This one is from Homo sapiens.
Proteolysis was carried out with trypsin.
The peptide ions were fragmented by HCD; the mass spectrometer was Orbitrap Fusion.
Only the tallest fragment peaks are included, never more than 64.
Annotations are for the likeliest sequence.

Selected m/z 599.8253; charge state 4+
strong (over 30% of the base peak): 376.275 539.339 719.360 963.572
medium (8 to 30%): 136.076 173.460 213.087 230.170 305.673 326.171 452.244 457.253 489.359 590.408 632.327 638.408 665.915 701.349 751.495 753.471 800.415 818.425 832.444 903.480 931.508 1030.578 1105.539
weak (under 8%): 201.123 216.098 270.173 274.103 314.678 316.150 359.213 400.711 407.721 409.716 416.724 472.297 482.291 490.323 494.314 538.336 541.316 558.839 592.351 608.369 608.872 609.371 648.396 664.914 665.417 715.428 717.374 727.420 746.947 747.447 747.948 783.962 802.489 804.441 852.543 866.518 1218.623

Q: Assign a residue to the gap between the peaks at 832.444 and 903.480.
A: The match is alanine (A): gap 71.036, residue mass 71.037.

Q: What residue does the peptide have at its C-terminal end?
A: Lysine, i.e. K.

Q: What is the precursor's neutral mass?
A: 2395.272 Da; that is (m/z − 1.00728) times 4.

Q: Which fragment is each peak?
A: [(376.275, "y1 +K(tmt)"), (539.339, "y2 +Y"), (270.173, "y2^2"), (638.408, "y3 +V"), (751.495, "y4 +L"), (866.518, "y5 +D"), (963.572, "y6 +P"), (482.291, "y6^2"), (359.213, "b1 +(tmt)-E"), (472.297, "b2 +L"), (632.327, "b3 +C(cam)"), (719.360, "b4 +S"), (832.444, "b5 +L"), (903.480, "b6 +A"), (1105.539, "b8 +SD"), (1218.623, "b9 +L"), (701.349, "b4-H2O"), (201.123, "internal SL"), (213.087, "internal PD"), (216.098, "internal SQ"), (274.103, "internal ASD"), (316.150, "internal SDL"), (326.171, "internal PDL"), (136.076, "immonium Y"), (230.170, "cleaved tag")]

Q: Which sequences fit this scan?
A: (tmt)-ELC(cam)SLASDLSQPDLVYK(tmt)
Confidence: confident

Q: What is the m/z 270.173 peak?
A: The ion at m/z 270.173 is y2^2, corresponding to the last 2 residues (YK), charge 2+.